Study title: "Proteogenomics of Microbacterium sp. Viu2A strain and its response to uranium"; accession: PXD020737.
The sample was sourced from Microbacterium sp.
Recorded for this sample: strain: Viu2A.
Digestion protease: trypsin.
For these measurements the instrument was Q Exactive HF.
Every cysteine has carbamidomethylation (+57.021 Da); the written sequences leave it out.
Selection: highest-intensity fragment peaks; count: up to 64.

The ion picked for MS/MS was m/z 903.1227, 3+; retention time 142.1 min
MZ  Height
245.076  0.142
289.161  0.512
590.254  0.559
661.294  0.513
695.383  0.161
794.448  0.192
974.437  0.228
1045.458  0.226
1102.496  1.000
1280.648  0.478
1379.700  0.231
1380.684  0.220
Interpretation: AGIDPLQVEIDEVILGAANQAGEDNR [0.90]
PTMs: none
Chemical formula: C114H187N33O43
Backbone bonds with an ion: 10 of 25
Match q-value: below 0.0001
Protein: Putative beta-ketoadipyl-CoA thiolase (MLI01_12680, A0A4Y4B8Z9)
Residues the ladder does not order: A1-Q7, E9-E12, A18-Q20, G22-D24, N25-R26
Fragment ions: 1102.496 = y11 | 590.254 = y5 | 661.294 = y6 | 289.161 = y2 | 1280.648 = b12 | 1379.700 = b13 | 974.437 = y9 | 1045.458 = y10 | 794.448 = b8 | 695.383 = b7 | 245.076 = internal DE